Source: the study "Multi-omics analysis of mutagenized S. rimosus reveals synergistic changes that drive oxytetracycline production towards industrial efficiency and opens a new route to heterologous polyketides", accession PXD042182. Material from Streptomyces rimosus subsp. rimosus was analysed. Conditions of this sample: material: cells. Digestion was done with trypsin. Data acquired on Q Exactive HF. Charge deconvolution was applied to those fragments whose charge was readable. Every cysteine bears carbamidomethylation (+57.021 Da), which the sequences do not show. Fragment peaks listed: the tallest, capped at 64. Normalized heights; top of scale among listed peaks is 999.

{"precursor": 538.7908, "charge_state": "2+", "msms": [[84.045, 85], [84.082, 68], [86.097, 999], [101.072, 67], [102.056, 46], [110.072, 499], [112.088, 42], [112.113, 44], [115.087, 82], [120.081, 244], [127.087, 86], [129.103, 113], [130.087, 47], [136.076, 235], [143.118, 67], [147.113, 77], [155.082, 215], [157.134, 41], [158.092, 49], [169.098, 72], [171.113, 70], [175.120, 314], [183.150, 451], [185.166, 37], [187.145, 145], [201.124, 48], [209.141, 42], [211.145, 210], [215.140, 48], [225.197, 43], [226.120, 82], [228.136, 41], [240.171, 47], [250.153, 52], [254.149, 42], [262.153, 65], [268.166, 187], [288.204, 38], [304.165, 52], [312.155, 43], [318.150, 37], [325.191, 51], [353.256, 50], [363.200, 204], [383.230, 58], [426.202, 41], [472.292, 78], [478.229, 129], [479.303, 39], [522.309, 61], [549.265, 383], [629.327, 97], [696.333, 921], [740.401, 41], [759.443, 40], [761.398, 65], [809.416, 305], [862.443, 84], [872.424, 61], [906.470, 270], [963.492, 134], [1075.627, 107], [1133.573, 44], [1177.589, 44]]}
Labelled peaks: {"175.120": "y1", "262.153": "y2", "363.200": "y3", "478.229": "y4", "549.265": "y5", "696.333": "y6", "809.416": "y7", "906.470": "y8", "963.492": "y9", "171.113": "b2", "268.166": "b3", "158.092": "y1-NH3", "250.153": "b3-H2O", "143.118": "a2", "240.171": "a3", "127.087": "int(GP-CO)", "155.082": "int(GP)", "183.150": "int(PL-CO)", "211.145": "int(PL)", "86.097": "immonium L/I", "112.088": "immonium R-NH3", "120.081": "immonium F"}
Peptide call: LGPLFADTSR
Reliability: 99%
Close rivals: none close
PTMs: none | Molecular formula: C48H77N13O15 | Mass error: +0.8 ppm | Matched intensity: 63% | Cleavages seen: 9 of 9 | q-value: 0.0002 | Observed mass: 1075.567 Da | Order not shown by the fragments: none